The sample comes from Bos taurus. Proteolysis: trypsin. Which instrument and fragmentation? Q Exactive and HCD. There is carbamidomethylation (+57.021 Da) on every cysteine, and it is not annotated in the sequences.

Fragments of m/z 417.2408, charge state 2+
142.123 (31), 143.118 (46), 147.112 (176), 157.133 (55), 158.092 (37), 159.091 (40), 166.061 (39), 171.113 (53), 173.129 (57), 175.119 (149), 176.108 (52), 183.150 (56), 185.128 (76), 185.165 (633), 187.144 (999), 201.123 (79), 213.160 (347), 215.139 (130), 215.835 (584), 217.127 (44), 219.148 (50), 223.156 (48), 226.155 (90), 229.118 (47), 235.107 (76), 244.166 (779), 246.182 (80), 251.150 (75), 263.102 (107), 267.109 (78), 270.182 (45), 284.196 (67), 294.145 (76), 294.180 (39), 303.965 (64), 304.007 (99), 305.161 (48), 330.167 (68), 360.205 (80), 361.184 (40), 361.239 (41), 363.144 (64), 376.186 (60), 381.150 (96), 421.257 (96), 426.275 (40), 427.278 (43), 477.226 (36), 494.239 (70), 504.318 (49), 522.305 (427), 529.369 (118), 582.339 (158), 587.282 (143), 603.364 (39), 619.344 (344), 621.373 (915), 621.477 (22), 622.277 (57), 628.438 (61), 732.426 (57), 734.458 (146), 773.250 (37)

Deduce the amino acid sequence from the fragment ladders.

The 2+ precursor at m/z 417.2408 corresponds to a neutral mass of 832.467 Da.

In the y series, reading runs from the C-terminus and begins at water plus a proton (19.018):
y1 147.112: +128.094 = K
y2 244.166: +97.054 = P
y4 504.318: +260.152 = maybe F + L/I; order not shown
y5 619.344: +115.026 = D
y6 732.426: +113.082 = L/I
What is left from the last y ion to MH+: 101.05 = T

From the N-terminus, the b series, with one proton (1.007) as its origin:
b2 215.139: +214.132 = maybe L/I + T; order not shown
b3 330.167: +115.028 = D
b4 477.226: +147.059 = F
Delta mass, final b ion to full peptide (MH+ minus water): 338.24 = a gap of unknown composition

From b 477.226, y 244.166 and the neutral mass: 113.09 = L/I

This spectrum was matched to TLDFIPK, which has a computed mass of 832.469 Da. Telling L from I takes more than these masses.

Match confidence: 95%
Peak identities:
147.112,y1
244.166,y2
504.318,y4
619.344,y5
732.426,y6
215.139,b2
330.167,b3
477.226,b4
226.155,y2-H2O
187.144,a2
376.186,internal-LDF